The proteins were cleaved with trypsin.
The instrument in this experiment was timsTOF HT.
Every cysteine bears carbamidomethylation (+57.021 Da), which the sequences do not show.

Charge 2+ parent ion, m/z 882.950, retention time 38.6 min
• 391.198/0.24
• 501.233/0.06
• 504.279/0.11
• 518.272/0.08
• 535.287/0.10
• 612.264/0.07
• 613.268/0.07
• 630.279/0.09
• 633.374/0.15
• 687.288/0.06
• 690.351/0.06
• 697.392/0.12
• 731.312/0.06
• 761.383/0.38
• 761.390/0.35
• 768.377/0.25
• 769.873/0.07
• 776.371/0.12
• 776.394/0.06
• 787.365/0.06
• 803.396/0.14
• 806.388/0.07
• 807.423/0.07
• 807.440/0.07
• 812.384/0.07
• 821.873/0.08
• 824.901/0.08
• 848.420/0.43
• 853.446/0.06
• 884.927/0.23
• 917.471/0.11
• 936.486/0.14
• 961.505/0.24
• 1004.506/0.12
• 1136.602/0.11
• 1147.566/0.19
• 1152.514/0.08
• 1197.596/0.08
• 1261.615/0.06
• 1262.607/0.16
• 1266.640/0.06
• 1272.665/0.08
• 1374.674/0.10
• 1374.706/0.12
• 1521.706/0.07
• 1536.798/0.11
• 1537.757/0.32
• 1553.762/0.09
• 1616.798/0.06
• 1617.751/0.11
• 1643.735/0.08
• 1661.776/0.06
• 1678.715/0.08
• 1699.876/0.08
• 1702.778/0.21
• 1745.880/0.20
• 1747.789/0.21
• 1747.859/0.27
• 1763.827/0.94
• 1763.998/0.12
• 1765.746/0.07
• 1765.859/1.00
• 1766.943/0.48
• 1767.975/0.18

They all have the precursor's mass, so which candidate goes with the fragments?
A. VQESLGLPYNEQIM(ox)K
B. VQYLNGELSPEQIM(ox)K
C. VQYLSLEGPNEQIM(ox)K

VQYLNGELSPEQIM(ox)K (B). Matched b and y ions: 2 for A, 12 for B and 6 for C.

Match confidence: 0.99
Peak labels:
535.287  y4
761.383  y6
848.420  y7
961.505  y8
1147.566  y10
1261.615  y11
1374.706  y12
1537.757  y13
391.198  b3
504.279  b4
917.471  b8
1004.506  b9
518.272  y4-NH3
697.392  y6-CH4SO
824.901  y14-NH3²⁺
787.365  b7-NH3